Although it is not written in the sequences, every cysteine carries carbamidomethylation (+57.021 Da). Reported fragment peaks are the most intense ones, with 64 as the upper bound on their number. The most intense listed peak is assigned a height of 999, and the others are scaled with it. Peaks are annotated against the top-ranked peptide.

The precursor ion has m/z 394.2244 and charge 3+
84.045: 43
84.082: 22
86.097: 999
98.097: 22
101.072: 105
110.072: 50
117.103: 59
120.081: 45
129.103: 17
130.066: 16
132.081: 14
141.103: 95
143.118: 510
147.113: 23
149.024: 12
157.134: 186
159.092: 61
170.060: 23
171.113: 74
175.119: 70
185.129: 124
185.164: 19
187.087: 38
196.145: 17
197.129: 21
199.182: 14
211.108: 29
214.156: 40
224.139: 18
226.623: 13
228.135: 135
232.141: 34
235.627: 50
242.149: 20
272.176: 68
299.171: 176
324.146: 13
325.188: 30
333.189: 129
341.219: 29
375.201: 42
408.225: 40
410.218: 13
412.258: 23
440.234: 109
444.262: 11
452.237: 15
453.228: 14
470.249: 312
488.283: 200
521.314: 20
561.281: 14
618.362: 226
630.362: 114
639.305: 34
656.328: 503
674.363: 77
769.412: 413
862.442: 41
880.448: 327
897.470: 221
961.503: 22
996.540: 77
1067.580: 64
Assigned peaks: y1 175.12, y2 232.14, y3 333.19, y4 470.25, y4^2 235.63, y5 656.33, y6 769.41, y7 897.47, y8 996.54, y9 1067.58, b2 185.13, b4 412.26, y4-H2O 452.24, y4-H2O^2 226.62, y5-NH3 639.31, y7-NH3 880.45, y7-H2O^2 440.23, a2 157.13, internal AV-CO 143.12, internal AV 171.11, internal QL-CO 214.16, internal VQ 228.14, internal QL 242.15, internal AVQ 299.17, internal WH 324.15, internal VQL 341.22, immonium Q-NH3 84.05, immonium L/I 86.10, immonium Q 101.07, immonium H 110.07, immonium W 159.09
Best match: IAVQLWHTGR
Est. probability: 99%
Mods: none
Molecular formula: C54H85N17O13
Share of listed intensity explained: 78%
Backbone bonds with an ion: 9 of 9
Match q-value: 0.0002
Neutral mass: 1179.651 Da
Residues whose order the peaks leave open: none

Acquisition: The analysed material came from Enterobacter cloacae. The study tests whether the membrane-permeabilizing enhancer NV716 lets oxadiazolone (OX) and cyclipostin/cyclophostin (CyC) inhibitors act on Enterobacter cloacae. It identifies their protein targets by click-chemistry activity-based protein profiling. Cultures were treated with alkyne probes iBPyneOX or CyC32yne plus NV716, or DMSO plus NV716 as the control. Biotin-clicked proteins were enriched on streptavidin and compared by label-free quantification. The sample: strain: ATCC 23355; material: cell lysate; extract: streptavidin enrichment of click-labelled proteins. Peptides were generated by digestion with trypsin. Acquisition instrument: Q Exactive Plus. The peak lists were processed by MaxQuant, which moves fragments of known charge to their 1+ m/z.